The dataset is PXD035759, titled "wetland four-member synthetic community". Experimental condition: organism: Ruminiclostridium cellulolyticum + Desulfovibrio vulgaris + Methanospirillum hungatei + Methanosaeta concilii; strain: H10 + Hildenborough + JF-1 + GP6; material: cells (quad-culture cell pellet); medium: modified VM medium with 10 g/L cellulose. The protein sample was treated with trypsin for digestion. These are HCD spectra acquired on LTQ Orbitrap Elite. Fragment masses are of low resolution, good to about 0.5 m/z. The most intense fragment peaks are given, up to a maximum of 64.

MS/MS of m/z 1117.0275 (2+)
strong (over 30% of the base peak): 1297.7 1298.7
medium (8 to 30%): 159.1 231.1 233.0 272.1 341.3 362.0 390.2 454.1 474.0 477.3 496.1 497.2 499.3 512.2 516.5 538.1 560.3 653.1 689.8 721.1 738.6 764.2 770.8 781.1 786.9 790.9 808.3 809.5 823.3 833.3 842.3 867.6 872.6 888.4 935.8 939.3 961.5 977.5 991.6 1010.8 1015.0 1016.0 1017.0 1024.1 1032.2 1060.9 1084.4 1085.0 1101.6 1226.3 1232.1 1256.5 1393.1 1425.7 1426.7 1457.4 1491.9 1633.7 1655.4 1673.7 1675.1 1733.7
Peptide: IGPYETM(+15.99)QPVYEAIESYAR (99%)
Mods: oxidation on M7
Monoisotopic mass: 2232.0409 Da
Error: -0.2 ppm
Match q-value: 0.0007
Taxon: Ruminiclostridium cellulolyticum
Termini: one end was not made by the enzyme
Order not shown by the fragments: I1-G2, P3-E5, P9-V10, Y11-E12, A13-E15, S16-R19
Fragment matches: 496.1 -> y4, 809.5 -> y7, 1101.6 -> y9, 1297.7 -> y11, 1425.7 -> y12, 786.9 -> y13 2+, 1673.7 -> y14, 1032.2 -> y17 2+, 560.3 -> b5, 808.3 -> b7, 1298.7 -> y11 isotope, 1426.7 -> y12 isotope